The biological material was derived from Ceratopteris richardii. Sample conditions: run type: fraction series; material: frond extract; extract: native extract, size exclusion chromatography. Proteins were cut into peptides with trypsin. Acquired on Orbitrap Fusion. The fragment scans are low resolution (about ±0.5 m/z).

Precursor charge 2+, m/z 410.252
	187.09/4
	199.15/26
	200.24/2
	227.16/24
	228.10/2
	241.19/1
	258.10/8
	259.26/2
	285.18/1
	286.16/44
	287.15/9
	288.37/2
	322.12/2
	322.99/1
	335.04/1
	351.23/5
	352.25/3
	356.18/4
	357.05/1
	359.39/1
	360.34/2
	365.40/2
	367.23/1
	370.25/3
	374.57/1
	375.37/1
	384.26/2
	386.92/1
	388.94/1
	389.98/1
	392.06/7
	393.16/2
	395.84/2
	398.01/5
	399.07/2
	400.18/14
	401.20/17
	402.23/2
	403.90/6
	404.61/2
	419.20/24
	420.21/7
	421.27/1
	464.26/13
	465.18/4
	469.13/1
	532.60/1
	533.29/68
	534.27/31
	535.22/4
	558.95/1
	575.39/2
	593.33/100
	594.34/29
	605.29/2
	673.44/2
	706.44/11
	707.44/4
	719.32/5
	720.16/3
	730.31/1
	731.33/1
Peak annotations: 351.23 [y3], 464.26 [y4], 593.33 [y5], 706.44 [y6], 227.16 [b2], 356.18 [b3], 199.15 [a2], 401.20 [precursor-H2O²⁺], 465.18 [y4 isotope], 594.34 [y5 isotope], 707.44 [y6 isotope]
Call: LLELGFK (probable, 90%)
PTMs: none
Calculated monoisotopic mass: 818.4902 Da